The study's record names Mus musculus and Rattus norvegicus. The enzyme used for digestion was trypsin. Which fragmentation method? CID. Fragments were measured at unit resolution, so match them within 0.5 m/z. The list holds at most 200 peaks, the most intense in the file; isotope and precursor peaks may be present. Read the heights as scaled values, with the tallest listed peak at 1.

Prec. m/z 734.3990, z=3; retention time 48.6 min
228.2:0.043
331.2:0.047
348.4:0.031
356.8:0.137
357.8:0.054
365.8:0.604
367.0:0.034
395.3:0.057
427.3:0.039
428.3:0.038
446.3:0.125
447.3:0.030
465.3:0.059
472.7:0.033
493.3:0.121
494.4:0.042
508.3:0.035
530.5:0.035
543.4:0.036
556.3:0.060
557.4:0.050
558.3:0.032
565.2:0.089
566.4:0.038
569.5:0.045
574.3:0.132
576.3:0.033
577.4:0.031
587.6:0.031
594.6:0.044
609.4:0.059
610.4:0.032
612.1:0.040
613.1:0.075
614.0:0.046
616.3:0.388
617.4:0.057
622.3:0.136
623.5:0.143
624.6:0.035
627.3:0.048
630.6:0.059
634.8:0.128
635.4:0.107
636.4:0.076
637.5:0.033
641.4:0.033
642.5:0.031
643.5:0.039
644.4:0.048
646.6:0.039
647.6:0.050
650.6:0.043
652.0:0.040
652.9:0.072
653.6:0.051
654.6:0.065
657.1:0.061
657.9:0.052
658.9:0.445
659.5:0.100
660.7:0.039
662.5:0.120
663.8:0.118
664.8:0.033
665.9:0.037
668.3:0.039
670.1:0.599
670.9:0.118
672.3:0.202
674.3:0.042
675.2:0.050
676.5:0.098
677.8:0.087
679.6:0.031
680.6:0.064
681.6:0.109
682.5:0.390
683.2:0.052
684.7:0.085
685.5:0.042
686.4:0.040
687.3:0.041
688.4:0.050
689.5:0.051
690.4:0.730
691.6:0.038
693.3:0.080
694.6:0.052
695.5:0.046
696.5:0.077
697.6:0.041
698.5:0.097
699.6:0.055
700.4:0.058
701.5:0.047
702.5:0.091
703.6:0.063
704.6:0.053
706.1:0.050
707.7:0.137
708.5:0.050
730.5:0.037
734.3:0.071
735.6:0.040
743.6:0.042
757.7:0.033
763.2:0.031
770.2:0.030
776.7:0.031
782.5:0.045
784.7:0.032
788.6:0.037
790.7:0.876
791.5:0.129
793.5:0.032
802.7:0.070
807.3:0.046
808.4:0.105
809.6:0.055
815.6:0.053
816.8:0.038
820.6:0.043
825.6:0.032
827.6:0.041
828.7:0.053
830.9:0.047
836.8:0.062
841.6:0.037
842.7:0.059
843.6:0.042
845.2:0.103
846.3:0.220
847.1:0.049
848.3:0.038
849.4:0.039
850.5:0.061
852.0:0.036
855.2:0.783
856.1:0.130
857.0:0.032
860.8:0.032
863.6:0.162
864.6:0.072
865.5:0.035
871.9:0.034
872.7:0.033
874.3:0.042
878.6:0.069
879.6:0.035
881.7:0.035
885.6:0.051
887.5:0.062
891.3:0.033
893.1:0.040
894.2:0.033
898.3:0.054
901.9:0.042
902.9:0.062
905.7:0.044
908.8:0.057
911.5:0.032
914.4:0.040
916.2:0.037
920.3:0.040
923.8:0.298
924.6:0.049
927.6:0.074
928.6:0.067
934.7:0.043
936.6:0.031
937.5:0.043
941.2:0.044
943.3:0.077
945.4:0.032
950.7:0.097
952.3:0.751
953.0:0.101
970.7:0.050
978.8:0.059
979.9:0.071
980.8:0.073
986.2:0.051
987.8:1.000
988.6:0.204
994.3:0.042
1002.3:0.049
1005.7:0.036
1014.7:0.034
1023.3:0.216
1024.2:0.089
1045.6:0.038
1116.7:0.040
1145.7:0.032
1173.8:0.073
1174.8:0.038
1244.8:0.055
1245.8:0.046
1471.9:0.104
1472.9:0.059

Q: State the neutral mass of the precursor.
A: 2200.175 Da; that is (m/z − 1.00728) times 3.

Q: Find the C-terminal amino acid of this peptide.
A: That is arginine (R).

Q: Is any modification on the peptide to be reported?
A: Yes, the peptide is modified: carbamidomethylation on the N-terminus.

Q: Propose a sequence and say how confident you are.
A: (cam)-VAAGHELQPLAIVDQRPSSR (good, 85%)

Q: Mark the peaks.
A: y4 = 446.3, y6 = 730.5, y6 2+ = 365.8, y10 2+ = 565.2, y12 2+ = 670.1, y14 2+ = 790.7, y15 2+ = 855.2, y16 2+ = 923.8, y16 3+ = 616.3, y17 2+ = 952.3, y18 2+ = 987.8, y18 3+ = 658.9, y19 2+ = 1023.3, y19 3+ = 682.5, b2 = 228.2, b5 = 493.3, b6 = 622.3, b8 = 863.6, b14 = 1471.9, b19 3+ or y19-H2O 3+ = 676.5, y4 13C = 447.3, b5 13C = 494.4, b8 13C = 864.6, b14 13C = 1472.9

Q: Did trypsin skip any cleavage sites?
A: Missed cleavages: none.

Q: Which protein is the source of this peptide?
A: Gap junction alpha-1 protein (Gja1, P23242, Mus musculus), residues 347 to 366 (other genes whose proteins hold it: 1).